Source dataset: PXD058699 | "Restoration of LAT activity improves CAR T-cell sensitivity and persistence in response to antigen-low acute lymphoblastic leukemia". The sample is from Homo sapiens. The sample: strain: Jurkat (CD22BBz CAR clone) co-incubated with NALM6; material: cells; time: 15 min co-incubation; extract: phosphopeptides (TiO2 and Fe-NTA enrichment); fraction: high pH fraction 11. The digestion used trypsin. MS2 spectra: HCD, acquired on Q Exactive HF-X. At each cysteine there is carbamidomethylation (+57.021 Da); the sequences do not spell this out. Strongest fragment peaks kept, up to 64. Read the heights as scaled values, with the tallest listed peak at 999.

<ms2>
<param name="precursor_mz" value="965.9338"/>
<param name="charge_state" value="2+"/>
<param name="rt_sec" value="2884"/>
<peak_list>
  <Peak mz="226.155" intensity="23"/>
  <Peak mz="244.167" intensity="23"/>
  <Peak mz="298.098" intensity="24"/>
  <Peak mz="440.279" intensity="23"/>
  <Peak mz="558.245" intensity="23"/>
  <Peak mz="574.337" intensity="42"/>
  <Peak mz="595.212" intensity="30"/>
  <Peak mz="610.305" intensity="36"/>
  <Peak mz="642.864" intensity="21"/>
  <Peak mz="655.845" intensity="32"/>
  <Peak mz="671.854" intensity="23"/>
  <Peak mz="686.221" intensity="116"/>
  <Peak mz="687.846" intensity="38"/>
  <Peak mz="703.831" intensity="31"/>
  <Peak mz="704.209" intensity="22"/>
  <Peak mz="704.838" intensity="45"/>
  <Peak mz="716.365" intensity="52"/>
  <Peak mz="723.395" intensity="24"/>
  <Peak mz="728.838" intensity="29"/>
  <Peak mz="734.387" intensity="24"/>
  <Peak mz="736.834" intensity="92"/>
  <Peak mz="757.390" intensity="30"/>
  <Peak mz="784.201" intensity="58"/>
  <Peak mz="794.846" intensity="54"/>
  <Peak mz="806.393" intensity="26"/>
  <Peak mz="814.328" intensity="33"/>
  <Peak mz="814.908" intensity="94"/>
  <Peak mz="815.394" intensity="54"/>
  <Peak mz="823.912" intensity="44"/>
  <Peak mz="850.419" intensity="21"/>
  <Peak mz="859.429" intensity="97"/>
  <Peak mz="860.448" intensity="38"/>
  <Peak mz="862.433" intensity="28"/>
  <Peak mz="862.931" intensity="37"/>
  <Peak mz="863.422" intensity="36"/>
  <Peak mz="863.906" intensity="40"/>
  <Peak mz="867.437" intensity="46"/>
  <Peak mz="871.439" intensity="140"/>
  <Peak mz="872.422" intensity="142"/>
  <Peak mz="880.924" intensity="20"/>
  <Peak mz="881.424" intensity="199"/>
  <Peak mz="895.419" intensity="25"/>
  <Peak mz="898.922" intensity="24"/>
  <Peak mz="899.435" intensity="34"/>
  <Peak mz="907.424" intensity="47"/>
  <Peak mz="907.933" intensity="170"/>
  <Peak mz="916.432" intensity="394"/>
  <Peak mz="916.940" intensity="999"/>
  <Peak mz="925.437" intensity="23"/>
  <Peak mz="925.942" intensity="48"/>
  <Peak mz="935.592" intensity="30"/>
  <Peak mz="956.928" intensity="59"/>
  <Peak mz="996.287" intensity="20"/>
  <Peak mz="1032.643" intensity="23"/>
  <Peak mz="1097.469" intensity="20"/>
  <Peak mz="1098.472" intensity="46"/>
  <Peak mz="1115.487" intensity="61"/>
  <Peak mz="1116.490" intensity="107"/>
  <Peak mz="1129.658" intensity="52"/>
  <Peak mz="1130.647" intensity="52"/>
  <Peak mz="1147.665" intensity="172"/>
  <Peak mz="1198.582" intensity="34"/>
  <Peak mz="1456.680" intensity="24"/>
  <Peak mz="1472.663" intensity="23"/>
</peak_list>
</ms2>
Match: DR(+6)R(+6)PLLTAPDHCS(ph)DDA - confident
Modified residues: a heavy SILAC label on R2, a heavy SILAC label on R3 and phosphorylation on S13
Formula: C62[13C]12H120N25O31PS
Calculated mass: 1929.8443 Da
Precursor error: +4.5 ppm
Cleavages seen: 7 of 15
From protein: RNA exonuclease 4 (REXO4, Q9GZR2)
Neutral mass: 1929.853 Da
Order taken from the database: D1-R3, P4-A8, C12-S13, D15-A16
Assignments: [(916.940, "precursor-H3PO4++"), (1147.665, "b10+"), (872.422, "b15-H3PO4++"), (686.221, "y6-H3PO4+"), (859.429, "y15-H3PO4++"), (814.908, "b14-H3PO4++"), (956.928, "precursor-H2O++"), (784.201, "y6+"), (1130.647, "b10-NH3+"), (1129.658, "b10-H2O+"), (574.337, "b10++"), (863.906, "b14++"), (757.390, "b13-H3PO4++"), (935.592, "b8+"), (806.393, "b13++"), (298.098, "HC internal"), (1032.643, "b9+"), (440.279, "b3+"), (642.864, "b11++"), (996.287, "y8+")]